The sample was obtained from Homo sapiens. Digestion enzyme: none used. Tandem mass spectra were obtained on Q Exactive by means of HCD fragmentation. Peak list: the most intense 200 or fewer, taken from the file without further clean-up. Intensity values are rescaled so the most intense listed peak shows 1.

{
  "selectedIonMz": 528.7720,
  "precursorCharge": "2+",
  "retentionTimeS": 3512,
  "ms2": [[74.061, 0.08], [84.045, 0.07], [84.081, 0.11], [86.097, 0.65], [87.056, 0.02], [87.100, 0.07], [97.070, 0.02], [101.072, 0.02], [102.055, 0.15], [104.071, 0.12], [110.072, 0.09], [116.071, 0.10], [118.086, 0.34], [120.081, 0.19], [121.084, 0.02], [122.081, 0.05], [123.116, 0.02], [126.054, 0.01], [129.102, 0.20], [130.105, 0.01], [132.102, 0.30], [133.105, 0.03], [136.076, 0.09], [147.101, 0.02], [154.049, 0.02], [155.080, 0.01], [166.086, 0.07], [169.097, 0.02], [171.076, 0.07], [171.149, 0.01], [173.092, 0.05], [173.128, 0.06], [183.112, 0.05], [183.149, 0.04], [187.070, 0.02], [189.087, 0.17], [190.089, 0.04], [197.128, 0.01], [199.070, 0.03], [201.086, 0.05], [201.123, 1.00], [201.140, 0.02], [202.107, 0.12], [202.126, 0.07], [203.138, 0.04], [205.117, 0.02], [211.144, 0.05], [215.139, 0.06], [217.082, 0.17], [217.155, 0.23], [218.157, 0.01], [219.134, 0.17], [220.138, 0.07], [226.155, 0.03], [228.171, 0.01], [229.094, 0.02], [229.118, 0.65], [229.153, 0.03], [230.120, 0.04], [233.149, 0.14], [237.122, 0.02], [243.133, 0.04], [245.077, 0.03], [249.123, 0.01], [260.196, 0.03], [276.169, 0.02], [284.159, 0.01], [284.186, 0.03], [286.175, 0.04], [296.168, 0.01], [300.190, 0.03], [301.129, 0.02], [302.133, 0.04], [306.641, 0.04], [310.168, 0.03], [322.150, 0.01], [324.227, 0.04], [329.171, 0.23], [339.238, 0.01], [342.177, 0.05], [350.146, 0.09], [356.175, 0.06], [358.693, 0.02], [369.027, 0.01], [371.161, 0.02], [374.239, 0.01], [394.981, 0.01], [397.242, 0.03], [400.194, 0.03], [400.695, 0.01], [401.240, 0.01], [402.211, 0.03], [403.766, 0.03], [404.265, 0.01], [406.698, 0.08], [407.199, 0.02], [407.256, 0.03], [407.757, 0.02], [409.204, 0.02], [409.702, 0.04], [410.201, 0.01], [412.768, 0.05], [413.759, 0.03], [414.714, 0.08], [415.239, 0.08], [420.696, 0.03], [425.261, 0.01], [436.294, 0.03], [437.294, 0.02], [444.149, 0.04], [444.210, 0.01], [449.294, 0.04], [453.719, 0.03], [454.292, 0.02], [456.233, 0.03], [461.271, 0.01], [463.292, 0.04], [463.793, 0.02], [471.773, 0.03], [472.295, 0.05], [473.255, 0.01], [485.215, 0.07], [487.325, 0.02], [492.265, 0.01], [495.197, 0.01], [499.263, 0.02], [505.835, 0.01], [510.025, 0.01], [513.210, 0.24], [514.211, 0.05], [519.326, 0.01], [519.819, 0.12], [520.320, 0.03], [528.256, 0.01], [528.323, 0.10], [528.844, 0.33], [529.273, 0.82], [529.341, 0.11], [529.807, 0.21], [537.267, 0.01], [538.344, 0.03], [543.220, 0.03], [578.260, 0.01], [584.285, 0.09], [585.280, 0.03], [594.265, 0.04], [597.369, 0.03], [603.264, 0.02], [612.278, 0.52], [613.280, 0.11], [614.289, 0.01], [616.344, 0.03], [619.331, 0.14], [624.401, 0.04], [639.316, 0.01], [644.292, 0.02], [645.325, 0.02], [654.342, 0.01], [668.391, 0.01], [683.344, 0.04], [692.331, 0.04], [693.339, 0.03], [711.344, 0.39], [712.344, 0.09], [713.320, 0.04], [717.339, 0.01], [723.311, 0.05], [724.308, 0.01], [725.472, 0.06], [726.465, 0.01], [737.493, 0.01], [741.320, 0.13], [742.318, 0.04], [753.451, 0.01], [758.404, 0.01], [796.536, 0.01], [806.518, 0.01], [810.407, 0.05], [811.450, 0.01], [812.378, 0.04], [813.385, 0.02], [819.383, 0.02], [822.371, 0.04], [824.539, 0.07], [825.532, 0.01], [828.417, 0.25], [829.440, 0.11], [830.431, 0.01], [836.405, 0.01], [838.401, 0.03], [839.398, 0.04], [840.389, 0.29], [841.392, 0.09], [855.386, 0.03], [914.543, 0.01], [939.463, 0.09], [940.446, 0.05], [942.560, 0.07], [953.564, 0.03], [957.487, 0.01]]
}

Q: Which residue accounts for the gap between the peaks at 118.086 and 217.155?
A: Observed 99.069, residue mass 99.068, matched to valine (V).

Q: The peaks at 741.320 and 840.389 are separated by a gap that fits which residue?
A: A difference of 99.069 is observed; it matches valine (V), residue mass 99.068.

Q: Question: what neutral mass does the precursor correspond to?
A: 1055.529 Da, from (m/z − 1.00728) × 2.

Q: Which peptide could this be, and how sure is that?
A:
* VEPDHYVVV (0.99)

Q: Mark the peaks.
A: imm. E-H2O (84.045) | imm. E (102.055) | imm. H (110.072) | y1 (118.086) | imm. Y (136.076) | a2 (201.123) | a2 isotope (202.126) | y2 (217.155) | y2 isotope (218.157) | b2 (229.118) | b2 isotope (230.120) | PDH internal (350.146) | b6++ (371.161) | HYV internal (400.194) | y7++ (414.714) | b7++ (420.696) | HYVV internal (499.263) | PDHY internal (513.210) | PDHY internal isotope (514.211) | b5 (578.260) | PDHYV internal (612.278) | PDHYV internal isotope (613.280) | PDHYV internal 2nd isotope (614.289) | y5 (616.344) | PDHYVV internal (711.344) | PDHYVV internal isotope (712.344) | a6 (713.320) | b6-H2O (723.311) | b6-H2O isotope (724.308) | b6 (741.320) | b6 isotope (742.318) | y7-H2O (810.407) | b7-H2O (822.371) | y7 (828.417) | b7 (840.389) | b7 isotope (841.392) | b8 (939.463)

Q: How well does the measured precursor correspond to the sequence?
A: Using the theoretical m/z of 528.7717, one obtains an error of +0.6 ppm.

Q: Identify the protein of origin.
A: Transferrin receptor protein 1 (TFRC, P02786), residues 397 to 405.

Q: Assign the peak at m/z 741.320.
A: For m/z 741.320, the assignment is b6: the first 6 residues (VEPDHY), charge 1+.

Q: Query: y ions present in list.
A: y1, y2, y5 and y7.